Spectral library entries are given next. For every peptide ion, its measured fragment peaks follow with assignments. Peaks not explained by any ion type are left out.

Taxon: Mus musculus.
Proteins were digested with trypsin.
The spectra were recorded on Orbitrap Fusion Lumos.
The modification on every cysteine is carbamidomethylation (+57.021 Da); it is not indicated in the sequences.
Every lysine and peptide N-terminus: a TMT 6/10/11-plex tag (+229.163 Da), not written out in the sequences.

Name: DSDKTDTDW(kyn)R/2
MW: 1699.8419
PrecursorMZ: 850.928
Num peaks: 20
112.087 3 imm R-NH3
175.119 20 y1
230.170 33 tag ion
345.197 20 b1
348.166 32 y2-NH3
365.193 100 y2
432.228 4 b2
547.255 16 b3
560.798 8 b6++
574.340 4 int(DKT)
577.803 10 y7++
581.267 25 y4
668.835 8 b8++
678.832 14 y9++
763.872 4 b9++
1120.586 22 b6
1154.597 7 y7
1318.653 4 b8-H2O
1336.661 36 b8
1356.654 6 y9
Reliability: probable

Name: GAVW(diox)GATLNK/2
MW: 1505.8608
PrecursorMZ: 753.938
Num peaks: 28
230.170 100 tag ion
259.196 9 a1
287.191 21 b1
330.233 20 a2
358.228 39 b2
376.275 25 y1
429.302 13 a3
457.296 26 b3
490.318 23 y2
602.333 5 y9-NH3++
603.402 13 y3
647.371 12 a4
675.366 13 b4
704.394 4 a5
704.449 13 y4
732.388 13 b5
775.429 16 a6
775.485 5 y5
803.423 26 b6
832.508 10 y6
876.479 6 a7
904.470 21 b7
1017.557 10 b8
1032.558 4 y7-H2O
1033.548 21 y7-NH3
1050.575 7 y7
1131.598 9 b9
1220.683 6 y9
Reliability: probable